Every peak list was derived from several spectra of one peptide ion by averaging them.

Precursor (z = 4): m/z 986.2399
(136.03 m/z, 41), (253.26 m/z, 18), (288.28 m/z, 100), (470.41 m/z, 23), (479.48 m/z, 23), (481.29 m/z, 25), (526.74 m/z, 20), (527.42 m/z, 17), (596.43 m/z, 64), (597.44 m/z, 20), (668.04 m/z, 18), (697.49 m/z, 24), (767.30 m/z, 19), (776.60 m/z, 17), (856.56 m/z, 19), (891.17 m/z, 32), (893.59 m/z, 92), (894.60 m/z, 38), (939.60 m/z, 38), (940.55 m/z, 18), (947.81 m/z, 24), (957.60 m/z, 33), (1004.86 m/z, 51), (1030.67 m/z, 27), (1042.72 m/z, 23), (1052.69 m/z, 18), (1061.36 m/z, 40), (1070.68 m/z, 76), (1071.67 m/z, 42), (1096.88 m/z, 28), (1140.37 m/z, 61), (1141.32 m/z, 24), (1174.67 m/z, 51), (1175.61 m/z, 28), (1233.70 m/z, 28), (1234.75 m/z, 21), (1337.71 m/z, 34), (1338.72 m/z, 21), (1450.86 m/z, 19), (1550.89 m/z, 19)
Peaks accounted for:
b2-NH3 253.26
y2 288.28
b8-H2O++ 470.41
b8++ 479.48
b4 481.29
b5 596.43
b5 isotope 597.44
b11++ 668.04
y5 697.49
b7 856.56
y15++ 891.17
y7 893.59
y7 isotope 894.60
b8-H2O 939.60
y16++ 947.81
b8 957.60
y17++ 1004.86
y8 1030.67
a9 1042.72
b9-H2O 1052.69
y18++ 1061.36
b9 1070.68
b9 isotope 1071.67
y19++ 1096.88
y20++ 1140.37
y10 1174.67
y10 isotope 1175.61
b10 1233.70
b10 isotope 1234.75
y11 1337.71
y11 isotope 1338.72
y12 1450.86
b13 1550.89
Peptide: LRPNDPYTIYTTDISAINLNTDLYGSHPVYMDLR (very high)
Molecular formula: C176H269N45O56S
Monoisotopic mass: 3940.9306 Da
Explained intensity: 88%
Residues whose order the peaks leave open: L1-N4, P6-Y7, T12-D13, N20-D22, G25-S26, P28-V29, Y30-D32, L33-R34

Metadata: The biological source of the sample is Zea mays. Ions fragmented via HCD. Low-resolution MS/MS; allow 0.5 m/z on fragment masses.